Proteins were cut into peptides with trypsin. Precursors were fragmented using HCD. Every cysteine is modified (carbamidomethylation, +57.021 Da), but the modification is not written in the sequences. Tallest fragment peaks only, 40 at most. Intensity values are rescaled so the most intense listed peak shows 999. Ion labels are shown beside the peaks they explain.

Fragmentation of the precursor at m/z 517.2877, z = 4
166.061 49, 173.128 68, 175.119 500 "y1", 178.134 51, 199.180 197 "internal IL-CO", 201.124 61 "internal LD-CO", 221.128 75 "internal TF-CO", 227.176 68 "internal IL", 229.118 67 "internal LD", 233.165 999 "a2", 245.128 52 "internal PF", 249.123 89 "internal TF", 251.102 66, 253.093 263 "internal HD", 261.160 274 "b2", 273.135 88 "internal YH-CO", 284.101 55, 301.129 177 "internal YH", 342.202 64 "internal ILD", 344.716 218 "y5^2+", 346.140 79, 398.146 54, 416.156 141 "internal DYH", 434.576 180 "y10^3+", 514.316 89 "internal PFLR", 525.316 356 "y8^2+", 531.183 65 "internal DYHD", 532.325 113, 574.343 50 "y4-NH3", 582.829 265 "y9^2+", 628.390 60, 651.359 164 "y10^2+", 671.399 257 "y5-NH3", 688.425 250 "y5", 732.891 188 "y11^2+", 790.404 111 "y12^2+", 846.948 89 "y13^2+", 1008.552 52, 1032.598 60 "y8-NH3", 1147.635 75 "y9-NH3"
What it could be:
1. LFILDYHDTFIPFLRR (99%)
Modifications: none
Theoretical neutral mass: 2065.1149 Da
Precursor error: +3.3 ppm
Matched intensity: 90%
Bonds covered: 9 of 15
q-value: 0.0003
Neutral mass: 2065.122 Da
Stretches of unproven order: L1-F2, T9-I11, P12-R15